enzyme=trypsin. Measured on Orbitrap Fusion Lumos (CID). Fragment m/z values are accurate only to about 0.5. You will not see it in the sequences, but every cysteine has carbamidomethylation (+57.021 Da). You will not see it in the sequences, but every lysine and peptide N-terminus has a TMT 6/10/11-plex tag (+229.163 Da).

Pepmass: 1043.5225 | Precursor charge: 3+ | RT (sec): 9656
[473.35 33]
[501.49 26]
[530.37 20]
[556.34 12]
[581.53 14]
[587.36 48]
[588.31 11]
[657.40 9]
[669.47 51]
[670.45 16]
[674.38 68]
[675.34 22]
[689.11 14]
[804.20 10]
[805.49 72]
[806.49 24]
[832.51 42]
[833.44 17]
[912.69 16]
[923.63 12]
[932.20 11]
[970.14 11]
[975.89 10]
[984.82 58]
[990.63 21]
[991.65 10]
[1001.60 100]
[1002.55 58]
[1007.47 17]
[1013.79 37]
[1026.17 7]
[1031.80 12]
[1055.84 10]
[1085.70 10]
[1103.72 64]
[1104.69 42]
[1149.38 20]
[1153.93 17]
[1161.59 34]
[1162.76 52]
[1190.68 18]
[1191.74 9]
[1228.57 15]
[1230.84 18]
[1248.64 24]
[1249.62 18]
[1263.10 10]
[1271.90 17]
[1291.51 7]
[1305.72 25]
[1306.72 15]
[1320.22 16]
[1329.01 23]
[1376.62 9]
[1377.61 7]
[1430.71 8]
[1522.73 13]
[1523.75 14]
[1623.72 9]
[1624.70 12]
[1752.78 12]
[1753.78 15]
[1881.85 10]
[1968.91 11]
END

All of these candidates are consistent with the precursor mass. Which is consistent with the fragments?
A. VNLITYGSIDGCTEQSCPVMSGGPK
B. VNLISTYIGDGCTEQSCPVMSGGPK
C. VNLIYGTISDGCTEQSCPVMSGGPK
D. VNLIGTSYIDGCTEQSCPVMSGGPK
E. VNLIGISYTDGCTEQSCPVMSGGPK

Answer: C

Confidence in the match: near certain
Identified fragments: 473.35: y2, 501.49: y8²⁺, 530.37: y3, 556.34: b3, 581.53: y9²⁺, 587.36: y4, 588.31: y4 iso1, 657.40: y5-NH3, 669.47: b4, 670.45: b4 iso1, 674.38: y5, 675.34: y5 iso1, 689.11: y11²⁺, 804.20: y13²⁺, 805.49: y6, 806.49: y6 iso1, 832.51: b5, 833.44: b5 iso1, 912.69: y15²⁺, 932.20: b15-H2O²⁺, 970.14: y16²⁺, 984.82: b16²⁺, 990.63: b7, 991.65: b7 iso1, 1001.60: y8, 1002.55: y8 iso1, 1013.79: y17²⁺, 1085.70: b8-H2O, 1103.72: b8, 1104.69: b8 iso1, 1149.38: y20²⁺, 1161.59: y9, 1162.76: b19²⁺, 1190.68: b9, 1191.74: b9 iso1, 1228.57: b20²⁺, 1230.84: y21²⁺, 1248.64: y10, 1249.62: y10 iso1, 1271.90: b21²⁺, 1305.72: b10, 1306.72: b10 iso1, 1329.01: b23²⁺, 1376.62: y11, 1377.61: y11 iso1, 1522.73: b12, 1523.75: b12 iso1, 1623.72: b13, 1752.78: b14, 1753.78: b14 iso1